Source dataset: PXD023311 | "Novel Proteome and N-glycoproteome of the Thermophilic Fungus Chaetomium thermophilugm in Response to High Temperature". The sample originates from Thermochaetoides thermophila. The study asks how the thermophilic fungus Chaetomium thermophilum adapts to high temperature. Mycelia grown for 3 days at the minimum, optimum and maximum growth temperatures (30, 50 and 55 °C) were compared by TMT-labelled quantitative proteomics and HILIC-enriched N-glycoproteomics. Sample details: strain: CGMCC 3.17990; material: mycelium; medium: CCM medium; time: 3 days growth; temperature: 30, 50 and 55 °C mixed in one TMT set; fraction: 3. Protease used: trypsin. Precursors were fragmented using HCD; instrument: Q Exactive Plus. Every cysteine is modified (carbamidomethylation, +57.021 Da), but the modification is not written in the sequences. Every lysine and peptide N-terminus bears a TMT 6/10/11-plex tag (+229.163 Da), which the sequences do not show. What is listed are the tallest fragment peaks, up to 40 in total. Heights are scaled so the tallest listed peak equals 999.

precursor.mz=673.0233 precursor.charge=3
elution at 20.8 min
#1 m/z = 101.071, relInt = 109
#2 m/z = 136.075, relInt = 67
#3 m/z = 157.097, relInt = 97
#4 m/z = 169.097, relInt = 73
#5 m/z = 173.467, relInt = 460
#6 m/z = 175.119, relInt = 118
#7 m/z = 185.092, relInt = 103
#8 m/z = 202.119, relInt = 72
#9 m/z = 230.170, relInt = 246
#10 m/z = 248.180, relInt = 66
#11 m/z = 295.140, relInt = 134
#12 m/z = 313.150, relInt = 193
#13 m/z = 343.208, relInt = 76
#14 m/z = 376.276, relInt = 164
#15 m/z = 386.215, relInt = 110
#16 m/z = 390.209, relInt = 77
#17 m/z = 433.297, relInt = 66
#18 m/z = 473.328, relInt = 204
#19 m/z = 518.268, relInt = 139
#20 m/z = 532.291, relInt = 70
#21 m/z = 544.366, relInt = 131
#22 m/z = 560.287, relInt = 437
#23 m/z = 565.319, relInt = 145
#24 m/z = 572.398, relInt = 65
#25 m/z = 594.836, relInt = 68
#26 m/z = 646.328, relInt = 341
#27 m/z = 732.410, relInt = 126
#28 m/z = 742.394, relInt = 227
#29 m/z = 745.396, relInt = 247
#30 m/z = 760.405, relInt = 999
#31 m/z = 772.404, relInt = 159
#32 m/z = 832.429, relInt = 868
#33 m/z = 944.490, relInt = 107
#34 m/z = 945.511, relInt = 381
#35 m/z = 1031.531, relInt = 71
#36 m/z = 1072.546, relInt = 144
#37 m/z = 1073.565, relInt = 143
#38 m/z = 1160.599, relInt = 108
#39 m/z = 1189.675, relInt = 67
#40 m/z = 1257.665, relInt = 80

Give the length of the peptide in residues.
A total of 16 residues.

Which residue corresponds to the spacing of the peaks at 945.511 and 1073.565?
A residue mass of 128.059, that of glutamine (Q), matches the observed gap of 128.054.

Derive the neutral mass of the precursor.
(m/z − 1.00728) × 3 = 2016.048 Da.

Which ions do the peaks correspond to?
101.07 [immonium Q]; 157.10 [SP-CO internal]; 175.12 [y1]; 185.09 [SP internal]; 230.17 [cleaved tag]; 295.14 [PSQ-H2O internal]; 313.15 [PSQ internal]; 390.21 [y3]; 518.27 [y4]; 532.29 [a3]; 560.29 [b3]; 646.33 [y5]; 732.41 [a5]; 742.39 [b5-H2O]; 745.40 [y6]; 760.41 [b5]; 832.43 [y7]; 944.49 [b7]; 945.51 [y8]; 1072.55 [b8]; 1073.57 [y9]; 1160.60 [y10]; 1257.67 [y11]

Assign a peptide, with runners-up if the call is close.
SNELSPSQLSVQQQSR (prob. 0.99)